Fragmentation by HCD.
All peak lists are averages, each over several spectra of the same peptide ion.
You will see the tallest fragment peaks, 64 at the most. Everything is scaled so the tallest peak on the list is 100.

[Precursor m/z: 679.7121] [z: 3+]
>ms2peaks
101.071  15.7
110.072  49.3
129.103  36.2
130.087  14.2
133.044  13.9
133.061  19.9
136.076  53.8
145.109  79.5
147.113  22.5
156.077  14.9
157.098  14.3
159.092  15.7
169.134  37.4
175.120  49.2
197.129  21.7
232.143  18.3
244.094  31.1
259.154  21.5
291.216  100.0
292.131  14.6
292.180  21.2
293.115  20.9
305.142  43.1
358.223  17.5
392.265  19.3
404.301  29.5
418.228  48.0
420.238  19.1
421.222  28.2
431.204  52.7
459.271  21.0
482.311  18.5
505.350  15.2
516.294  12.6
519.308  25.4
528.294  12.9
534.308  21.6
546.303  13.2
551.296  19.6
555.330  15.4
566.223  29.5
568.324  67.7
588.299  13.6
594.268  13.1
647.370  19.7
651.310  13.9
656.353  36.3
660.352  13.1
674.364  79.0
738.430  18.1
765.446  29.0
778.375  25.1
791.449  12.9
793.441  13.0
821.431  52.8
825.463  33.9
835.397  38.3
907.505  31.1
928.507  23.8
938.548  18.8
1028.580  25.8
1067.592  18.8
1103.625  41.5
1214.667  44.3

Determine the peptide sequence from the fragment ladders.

Neutral precursor mass: 2036.114 Da, from m/z 679.7121 at charge 3+.

y series read C-terminus first; origin at water plus a proton (19.018):
y1 291.216: +272.198 = K(+144.10)
y2 404.301: +113.085 = L/I
y3 505.350: +101.049 = T
y? 907.505: +402.155 = an unassigned stretch
y? 1103.625: +196.120 = a gap that could be P + V
Whole peptide (MH+) minus the last y ion: 933.50 = an unassigned stretch

b series read N-terminus first; origin at a proton (1.007):
b1 259.154: +258.147 = N with the terminal +144.10
b2 358.223: +99.069 = V
b3 459.271: +101.048 = T
b4 546.303: +87.032 = S
b5 674.364: +128.061 = Q
b6 821.431: +147.067 = F

Between the cleavages of b 821.431 and y 1103.625, by the precursor mass: 113.07 = L/I

Together the steps give [iTRAQ4plex]-NVTSQFL[gap 196.120][gap 402.155]TLK[iTRAQ4plex], with each open stretch written as its mass. Each L may be isoleucine.

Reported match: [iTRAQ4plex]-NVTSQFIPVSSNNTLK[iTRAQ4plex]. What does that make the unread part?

Gap 196.120 -> PV (196.121)
Gap 402.155 -> SSNN (402.150)
Total: 2036.115 Da calculated, 2036.114 Da from the precursor.

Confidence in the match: 99%
Explained peaks: 291.216 -> y1, 145.109 -> tag ion, 674.364 -> b5, 821.431 -> b6, 1103.625 -> y9, 656.353 -> b5-H2O, 907.505 -> y7, 404.301 -> y2, 259.154 -> b1, 459.271 -> b3, 358.223 -> b2, 101.071 -> immonium Q, 505.350 -> y3, 546.303 -> b4, 793.441 -> a6, 528.294 -> b4-H2O